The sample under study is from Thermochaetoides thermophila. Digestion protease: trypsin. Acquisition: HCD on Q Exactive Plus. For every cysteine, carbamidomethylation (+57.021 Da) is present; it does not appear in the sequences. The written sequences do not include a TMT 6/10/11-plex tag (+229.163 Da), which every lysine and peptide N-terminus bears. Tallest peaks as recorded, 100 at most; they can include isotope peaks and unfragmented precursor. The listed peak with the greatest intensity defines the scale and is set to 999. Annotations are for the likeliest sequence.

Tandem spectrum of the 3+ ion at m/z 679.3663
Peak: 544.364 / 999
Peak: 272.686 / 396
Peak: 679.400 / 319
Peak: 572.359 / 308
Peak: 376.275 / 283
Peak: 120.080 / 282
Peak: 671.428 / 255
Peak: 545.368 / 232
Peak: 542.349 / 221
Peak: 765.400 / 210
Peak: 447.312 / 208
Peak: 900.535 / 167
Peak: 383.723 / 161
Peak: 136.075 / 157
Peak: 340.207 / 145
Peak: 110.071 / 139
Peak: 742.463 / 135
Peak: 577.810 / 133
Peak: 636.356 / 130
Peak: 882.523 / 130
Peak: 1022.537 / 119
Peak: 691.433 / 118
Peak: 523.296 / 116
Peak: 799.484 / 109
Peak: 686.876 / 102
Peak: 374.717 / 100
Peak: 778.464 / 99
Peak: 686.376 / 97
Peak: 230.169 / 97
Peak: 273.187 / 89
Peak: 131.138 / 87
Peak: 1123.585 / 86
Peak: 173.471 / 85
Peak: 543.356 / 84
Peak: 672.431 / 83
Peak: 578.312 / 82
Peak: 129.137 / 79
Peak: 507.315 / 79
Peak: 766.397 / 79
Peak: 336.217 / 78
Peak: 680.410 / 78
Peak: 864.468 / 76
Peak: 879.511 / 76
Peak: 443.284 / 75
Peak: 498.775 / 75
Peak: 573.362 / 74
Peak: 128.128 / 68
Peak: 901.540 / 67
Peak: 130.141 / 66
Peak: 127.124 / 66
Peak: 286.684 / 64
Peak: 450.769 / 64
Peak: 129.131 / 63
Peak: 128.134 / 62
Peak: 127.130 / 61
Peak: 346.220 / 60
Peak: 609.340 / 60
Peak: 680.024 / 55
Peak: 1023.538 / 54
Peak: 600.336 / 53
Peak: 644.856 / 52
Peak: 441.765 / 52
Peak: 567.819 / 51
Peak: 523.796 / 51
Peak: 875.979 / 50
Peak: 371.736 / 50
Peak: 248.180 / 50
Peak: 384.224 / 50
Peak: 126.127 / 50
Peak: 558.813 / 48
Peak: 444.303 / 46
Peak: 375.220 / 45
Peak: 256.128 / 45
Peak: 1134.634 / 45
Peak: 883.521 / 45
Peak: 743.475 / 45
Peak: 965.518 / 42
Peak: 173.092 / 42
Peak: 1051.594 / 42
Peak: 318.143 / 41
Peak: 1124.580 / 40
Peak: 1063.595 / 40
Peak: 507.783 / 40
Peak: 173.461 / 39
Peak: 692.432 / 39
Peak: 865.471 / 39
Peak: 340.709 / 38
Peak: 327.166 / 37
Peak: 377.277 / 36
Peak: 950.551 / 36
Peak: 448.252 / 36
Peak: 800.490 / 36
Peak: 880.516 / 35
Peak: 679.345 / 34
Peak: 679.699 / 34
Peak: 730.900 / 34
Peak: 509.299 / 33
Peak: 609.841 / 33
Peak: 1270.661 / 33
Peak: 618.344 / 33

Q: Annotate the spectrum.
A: [(376.275, "y1 +K"), (507.315, "y2 +M"), (636.356, "y3 +E"), (765.400, "y4 +E"), (864.468, "y5 +V"), (965.518, "y6 +T"), (1022.537, "y7 +G"), (1123.585, "y8 +T"), (1270.661, "y9 +F"), (443.284, "b3 +GGV"), (542.349, "b4 +V"), (340.207, "b5++ +H"), (383.723, "b6++ +S"), (507.783, "b8++ +FT"), (618.344, "y3-H2O"), (374.717, "b6-H2O++"), (448.252, "b7-H2O++"), (498.775, "b8-H2O++"), (577.810, "b10-H2O++"), (110.071, "imm(H)"), (120.080, "imm(F)"), (230.169, "cleaved tag"), (126.127, "reporter ion"), (127.124, "reporter ion"), (127.130, "reporter ion"), (128.128, "reporter ion"), (128.134, "reporter ion"), (129.131, "reporter ion"), (129.137, "reporter ion"), (130.141, "reporter ion"), (131.138, "reporter ion"), (340.709, "b5++ isotope"), (375.220, "b6-H2O++ isotope"), (377.277, "y1 isotope"), (384.224, "b6++ isotope"), (543.356, "b4 isotope"), (578.312, "b10-H2O++ isotope"), (766.397, "y4 isotope"), (865.471, "y5 isotope"), (1023.538, "y7 isotope"), (1124.580, "y8 isotope")]

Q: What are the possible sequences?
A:
#1 GGVVHSFTGTVEEMK 99%

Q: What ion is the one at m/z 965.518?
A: m/z 965.518 is y6: the last 6 residues (TVEEMK), charge 1+.

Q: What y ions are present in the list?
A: y1, y2, y3, y4, y5, y6, y7, y8 and y9.